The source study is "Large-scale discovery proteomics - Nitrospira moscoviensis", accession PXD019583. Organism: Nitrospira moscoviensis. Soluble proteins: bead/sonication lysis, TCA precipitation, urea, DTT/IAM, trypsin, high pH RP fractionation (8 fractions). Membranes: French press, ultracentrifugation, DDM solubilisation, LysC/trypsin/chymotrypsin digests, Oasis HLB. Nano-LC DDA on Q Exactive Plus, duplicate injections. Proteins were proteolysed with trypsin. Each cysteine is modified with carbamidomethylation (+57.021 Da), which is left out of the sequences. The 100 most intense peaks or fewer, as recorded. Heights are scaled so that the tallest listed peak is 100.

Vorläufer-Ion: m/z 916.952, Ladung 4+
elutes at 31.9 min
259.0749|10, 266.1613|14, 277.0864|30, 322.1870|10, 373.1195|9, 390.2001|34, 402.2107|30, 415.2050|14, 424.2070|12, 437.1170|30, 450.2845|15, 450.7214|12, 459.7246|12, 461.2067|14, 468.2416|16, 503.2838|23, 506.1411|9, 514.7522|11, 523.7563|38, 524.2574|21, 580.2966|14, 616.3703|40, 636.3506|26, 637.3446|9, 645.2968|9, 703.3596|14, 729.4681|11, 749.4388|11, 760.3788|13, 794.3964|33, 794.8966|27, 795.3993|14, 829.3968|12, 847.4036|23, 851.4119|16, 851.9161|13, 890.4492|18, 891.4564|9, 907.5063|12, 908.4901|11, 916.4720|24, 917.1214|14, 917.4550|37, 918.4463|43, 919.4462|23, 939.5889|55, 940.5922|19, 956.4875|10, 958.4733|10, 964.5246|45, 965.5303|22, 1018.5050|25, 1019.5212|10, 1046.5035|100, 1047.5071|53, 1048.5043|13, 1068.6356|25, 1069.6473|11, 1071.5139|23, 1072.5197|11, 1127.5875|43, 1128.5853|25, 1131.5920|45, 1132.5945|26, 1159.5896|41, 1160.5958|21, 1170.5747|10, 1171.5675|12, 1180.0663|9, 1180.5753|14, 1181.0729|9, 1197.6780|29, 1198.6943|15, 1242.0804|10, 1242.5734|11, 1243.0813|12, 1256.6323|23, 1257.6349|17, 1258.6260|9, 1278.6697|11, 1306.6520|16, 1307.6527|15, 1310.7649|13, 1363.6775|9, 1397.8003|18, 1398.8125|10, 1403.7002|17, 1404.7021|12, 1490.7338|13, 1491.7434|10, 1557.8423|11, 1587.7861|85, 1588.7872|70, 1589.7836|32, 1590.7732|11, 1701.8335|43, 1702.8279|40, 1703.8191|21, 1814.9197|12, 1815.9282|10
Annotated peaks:
y2: 322.1870
y3: 450.2845
y5: 636.3506
y6: 749.4388
y8: 907.5063
y9: 964.5246
y10: 1127.5875
y11: 1256.6323
y12: 1403.7002
y13: 1490.7338
y14: 1587.7861
y14 2+: 794.3964
y15: 1701.8335
y15 2+: 851.4119
y16: 1814.9197
y17 2+: 958.4733
y22 2+: 1180.0663
b4: 402.2107
b7: 703.3596
b8: 760.3788
b9: 847.4036
b9 2+: 424.2070
b10 2+: 459.7246
b11: 1046.5035
b11 2+: 523.7563
b12: 1159.5896
b12 2+: 580.2966
b13: 1306.6520
b14: 1363.6775
y22-NH3 2+: 1171.5675
b9-H2O: 829.3968
b9-H2O 2+: 415.2050
b10-H2O 2+: 450.7214
b11-H2O 2+: 514.7522
a11: 1018.5050
a12: 1131.5920
a13: 1278.6697
internal PSFE: 461.2067
b11 2+ 13C: 524.2574
y14 2+ 13C: 794.8966
y14 2+ 13C2: 795.3993
y15 2+ 13C: 851.9161
y9 13C: 965.5303
b11 13C: 1047.5071
b11 13C2: 1048.5043
y10 13C: 1128.5853
a12 13C: 1132.5945
b12 13C: 1160.5958
y22 2+ 13C: 1180.5753
y22 2+ 13C2: 1181.0729
y11 13C: 1257.6349
b13 13C: 1307.6527
y12 13C: 1404.7021
y13 13C: 1491.7434
y14 13C: 1588.7872
y14 13C2: 1589.7836
y15 13C: 1702.8279
y15 13C2: 1703.8191
y16 13C: 1815.9282
Best match: SGTRPGFGSAQIFGGSNQTINPSFEYGGTIGEKFR
Confidence in the match: almost certain, 99%
Elemental formula: C162H242N46O52 | Share of listed intensity explained: 65% | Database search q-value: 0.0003 | Protein: Putative TonB-dependent siderophore receptor (NITMOv2_3447, A0A0K2GG49) | Taxon: Nitrospira moscoviensis | Neutral mass: 3663.779 Da | Residues whose order the peaks leave open: S1-R4, P5-F7, G15-Q18, G28-T29, G31-E32, F34-R35